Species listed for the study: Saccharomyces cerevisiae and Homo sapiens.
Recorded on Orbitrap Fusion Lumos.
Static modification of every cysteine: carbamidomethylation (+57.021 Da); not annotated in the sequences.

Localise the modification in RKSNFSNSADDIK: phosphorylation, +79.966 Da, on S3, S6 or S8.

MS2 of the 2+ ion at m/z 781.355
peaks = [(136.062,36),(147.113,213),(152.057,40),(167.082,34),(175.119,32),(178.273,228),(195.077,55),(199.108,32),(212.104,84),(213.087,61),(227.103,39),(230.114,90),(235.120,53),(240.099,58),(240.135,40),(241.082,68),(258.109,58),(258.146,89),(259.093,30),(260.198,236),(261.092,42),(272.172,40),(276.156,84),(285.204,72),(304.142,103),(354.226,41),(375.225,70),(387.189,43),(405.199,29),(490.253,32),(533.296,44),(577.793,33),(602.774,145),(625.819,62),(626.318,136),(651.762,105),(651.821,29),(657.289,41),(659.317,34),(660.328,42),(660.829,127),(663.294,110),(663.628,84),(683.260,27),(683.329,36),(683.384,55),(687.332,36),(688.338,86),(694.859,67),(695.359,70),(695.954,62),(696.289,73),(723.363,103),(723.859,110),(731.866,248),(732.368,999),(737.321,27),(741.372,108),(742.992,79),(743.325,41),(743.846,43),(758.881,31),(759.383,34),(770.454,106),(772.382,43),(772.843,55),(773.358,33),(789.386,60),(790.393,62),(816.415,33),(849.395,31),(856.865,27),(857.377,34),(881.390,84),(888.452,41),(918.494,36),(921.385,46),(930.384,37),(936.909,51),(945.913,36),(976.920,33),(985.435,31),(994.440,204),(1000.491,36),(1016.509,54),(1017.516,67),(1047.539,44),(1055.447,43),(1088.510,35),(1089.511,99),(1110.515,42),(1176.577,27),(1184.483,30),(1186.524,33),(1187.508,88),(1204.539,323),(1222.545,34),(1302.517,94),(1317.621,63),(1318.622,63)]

The modification must be on S3, not on S6, to fit y8 at 849.395 and y10 at 1110.515. The signal assigned to y8 at 849.395 and y10 at 1110.515 is compatible with S3 and not with S8. The modification is on S3: RKS[Phospho]NFSNSADDIK.

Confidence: almost certain
What each peak is: 147.113 -> y1 +K, 260.198 -> y2 +I, 375.225 -> y3 +D, 490.253 -> y4 +D, 849.395 -> y8, 1110.515 -> y10 +NF, 285.204 -> b2 +RK, 1302.517 -> b11, 651.762 -> b11++, 354.226 -> b3-H3PO4, 696.289 -> b5-NH3, 816.415 -> b7-H3PO4, 1089.511 -> b10-H3PO4, 1204.539 -> b11-H3PO4, 602.774 -> b11-H3PO4++, 1317.621 -> b12-H3PO4, 659.317 -> b12-H3PO4++, 732.368 -> p-H3PO4++, 772.843 -> p-NH3++, 773.358 -> p-NH3++ 13C, 1318.622 -> b12-H3PO4 13C